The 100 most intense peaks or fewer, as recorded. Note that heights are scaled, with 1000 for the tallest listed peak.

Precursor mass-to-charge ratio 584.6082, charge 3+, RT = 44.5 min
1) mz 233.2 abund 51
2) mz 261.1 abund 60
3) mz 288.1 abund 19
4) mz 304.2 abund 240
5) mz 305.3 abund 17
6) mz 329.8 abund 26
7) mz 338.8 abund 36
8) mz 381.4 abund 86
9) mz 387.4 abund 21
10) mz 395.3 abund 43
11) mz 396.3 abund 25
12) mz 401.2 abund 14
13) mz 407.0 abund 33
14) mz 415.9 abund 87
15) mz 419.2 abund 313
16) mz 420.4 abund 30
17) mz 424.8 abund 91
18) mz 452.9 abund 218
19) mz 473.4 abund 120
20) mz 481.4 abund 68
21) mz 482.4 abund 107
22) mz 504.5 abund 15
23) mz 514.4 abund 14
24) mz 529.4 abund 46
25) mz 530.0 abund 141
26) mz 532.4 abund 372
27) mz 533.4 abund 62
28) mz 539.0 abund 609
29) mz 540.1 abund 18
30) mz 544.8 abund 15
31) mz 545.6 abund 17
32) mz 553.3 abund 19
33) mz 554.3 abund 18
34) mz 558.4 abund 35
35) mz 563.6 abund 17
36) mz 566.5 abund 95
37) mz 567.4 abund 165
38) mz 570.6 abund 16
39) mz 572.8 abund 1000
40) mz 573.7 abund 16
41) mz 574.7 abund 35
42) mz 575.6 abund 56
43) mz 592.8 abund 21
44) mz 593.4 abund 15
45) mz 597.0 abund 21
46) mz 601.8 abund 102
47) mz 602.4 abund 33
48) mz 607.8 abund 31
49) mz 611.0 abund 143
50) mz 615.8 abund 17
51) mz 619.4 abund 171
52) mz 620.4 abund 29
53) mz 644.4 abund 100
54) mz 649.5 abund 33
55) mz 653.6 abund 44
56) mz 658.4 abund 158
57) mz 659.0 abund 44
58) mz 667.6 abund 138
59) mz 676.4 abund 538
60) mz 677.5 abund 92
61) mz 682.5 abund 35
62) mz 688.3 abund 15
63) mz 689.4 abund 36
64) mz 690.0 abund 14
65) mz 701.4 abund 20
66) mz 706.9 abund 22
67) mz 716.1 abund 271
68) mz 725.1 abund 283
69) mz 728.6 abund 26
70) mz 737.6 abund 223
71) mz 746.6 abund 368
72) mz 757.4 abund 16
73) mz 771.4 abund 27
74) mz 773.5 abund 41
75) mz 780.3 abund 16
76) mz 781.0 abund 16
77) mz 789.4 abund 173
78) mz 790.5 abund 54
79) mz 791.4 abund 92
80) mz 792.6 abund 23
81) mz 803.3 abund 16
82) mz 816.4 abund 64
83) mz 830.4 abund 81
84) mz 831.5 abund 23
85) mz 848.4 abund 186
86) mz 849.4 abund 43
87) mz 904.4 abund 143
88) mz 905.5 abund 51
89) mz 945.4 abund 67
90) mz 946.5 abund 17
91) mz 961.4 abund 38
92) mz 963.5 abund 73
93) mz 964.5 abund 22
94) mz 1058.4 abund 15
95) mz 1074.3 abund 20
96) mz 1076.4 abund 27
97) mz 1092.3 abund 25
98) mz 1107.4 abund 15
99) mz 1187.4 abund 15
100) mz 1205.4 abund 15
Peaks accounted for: a2 (233.2), b2 (261.1), y2 (304.2), b7(2+) (395.3), y8-18(2+) (415.9), y3 (419.2), y3 iso1 (420.4), y8(2+) (424.8), b8(2+) (452.9), y9-18(2+) (473.4), b9(2+) (481.4), y9(2+) (482.4), y4 (532.4), y4 iso1 (533.4), y10(2+) or b10(2+) (539.0), b11(2+) (567.4), b12-18(2+) (601.8), b12(2+) (611.0), y5 (619.4), y5 iso1 (620.4), b13(2+) (667.6), y6 or b6 (676.4), y13(2+) (682.5), b14(2+) (725.1), y14-18(2+) (737.6), y14(2+) (746.6), b7-18 (771.4), y7-18 (773.5), b7 or b15(2+) (789.4), y7 (791.4), y7 iso1 (792.6), y8-18 (830.4), y8-18 iso1 (831.5), y8 (848.4), y8 iso1 (849.4), b8 (904.4), b8 iso1 (905.5), y9-18 (945.4), y9-18 iso1 (946.5), b9 (961.4), y9 (963.5), y9 iso1 (964.5)
Peptide call: FLKDGDIDGDGSLDER, probability 99%
Precursor error: +1.0 ppm; Intensity explained: 64%; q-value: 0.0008

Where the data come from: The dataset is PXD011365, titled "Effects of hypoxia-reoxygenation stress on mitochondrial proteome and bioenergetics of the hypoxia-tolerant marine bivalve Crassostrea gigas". The sample under study is from Magallana gigas. Gill mitochondria isolated; total proteins separated by 1D PAGE and in-gel trypsin digested (LTQ Orbitrap Classic), or phosphoproteins enriched with Pro-Q Diamond, short 1D PAGE cleanup, in-gel digestion, StageTips; C18 nanoLC, data-dependent CID MS/MS on LTQ Orbitrap Velos. Sample details: material: gill mitochondria. Protease: trypsin. Precursor fragmentation: CID. Low-resolution MS/MS; allow 0.5 m/z on fragment masses.